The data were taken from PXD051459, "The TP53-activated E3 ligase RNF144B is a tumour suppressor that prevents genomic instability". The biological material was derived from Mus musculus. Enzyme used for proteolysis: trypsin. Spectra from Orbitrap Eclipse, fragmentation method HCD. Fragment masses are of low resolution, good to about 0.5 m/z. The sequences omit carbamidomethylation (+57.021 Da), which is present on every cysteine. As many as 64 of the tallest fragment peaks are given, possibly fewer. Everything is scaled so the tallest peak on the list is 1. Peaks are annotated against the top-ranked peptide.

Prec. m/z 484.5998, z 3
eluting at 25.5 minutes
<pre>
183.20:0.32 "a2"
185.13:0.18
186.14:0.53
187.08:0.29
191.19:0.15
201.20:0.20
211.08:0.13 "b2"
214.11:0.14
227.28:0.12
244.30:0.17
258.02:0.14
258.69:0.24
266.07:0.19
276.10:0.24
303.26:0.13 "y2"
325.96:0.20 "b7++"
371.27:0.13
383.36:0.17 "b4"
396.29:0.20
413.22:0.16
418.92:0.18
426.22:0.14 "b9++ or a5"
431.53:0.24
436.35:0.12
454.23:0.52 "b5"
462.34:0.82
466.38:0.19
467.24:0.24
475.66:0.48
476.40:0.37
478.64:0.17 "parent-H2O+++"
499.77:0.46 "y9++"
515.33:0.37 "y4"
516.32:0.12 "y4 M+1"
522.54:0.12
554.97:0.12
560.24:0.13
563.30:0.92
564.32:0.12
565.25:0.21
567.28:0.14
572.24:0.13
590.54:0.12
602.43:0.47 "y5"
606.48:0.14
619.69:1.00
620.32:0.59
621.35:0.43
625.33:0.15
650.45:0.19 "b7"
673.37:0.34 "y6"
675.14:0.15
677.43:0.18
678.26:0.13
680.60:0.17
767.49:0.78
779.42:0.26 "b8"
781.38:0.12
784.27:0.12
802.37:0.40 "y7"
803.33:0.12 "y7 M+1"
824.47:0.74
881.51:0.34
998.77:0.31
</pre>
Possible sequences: {"PLTAAPVEASPDRK": "99%"}
Elemental formula: C63H106N18O21; Mass error: -0.3 ppm; Matched intensity: 26%; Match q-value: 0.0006; Protein match: Rab11 family-interacting protein 5 (Rab11fip5, Q8R361); Residues: 521-534; Species: Mus musculus; Neutral mass: 1450.778 Da; Stretches of unproven order: P1-L2, T3-A4, P6-V7, P11-D12, R13-K14